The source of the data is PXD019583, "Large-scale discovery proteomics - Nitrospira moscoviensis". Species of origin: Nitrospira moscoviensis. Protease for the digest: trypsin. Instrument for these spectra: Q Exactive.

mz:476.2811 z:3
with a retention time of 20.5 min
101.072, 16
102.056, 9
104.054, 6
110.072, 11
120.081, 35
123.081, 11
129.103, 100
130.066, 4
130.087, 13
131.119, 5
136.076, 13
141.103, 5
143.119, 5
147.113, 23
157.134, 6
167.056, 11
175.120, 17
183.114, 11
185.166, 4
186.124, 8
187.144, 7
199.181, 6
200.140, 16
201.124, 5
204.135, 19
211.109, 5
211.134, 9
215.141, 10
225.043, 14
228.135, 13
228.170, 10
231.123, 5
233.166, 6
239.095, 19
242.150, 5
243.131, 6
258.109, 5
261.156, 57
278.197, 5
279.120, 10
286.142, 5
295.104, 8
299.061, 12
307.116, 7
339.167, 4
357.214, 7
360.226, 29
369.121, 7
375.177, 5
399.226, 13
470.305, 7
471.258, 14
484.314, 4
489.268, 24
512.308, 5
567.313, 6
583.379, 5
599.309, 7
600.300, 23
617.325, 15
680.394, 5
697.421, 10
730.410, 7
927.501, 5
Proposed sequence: VKELINLQEVGGK
Conf.: 0.99
Formula: C63H111N17O20
Precursor mass error: +1.6 ppm
Matched intensity: 53%
From protein: YcfA family protein (NITMOv2_3926, A0A0K2GHA0)
Position in protein: 48-60
Neutral mass: 1425.821 Da
Stretches of unproven order: V1-K2
Fragment matches: 147.113 y1 +K | 204.135 y2 +G | 261.156 y3 +G | 360.226 y4 +V | 489.268 y5 +E | 617.325 y6 +Q | 730.410 y7 +L | 228.170 b2 +VK | 357.214 b3 +E | 583.379 b5 +LI | 697.421 b6 +N | 129.103 y1-H2O | 130.087 y1-NH3 | 186.124 y2-H2O | 471.258 y5-H2O | 599.309 y6-H2O | 600.300 y6-NH3 | 680.394 b6-NH3 | 286.142 int EVG | 484.314 int KELI | 101.072 Imm-Q | 102.056 Imm-E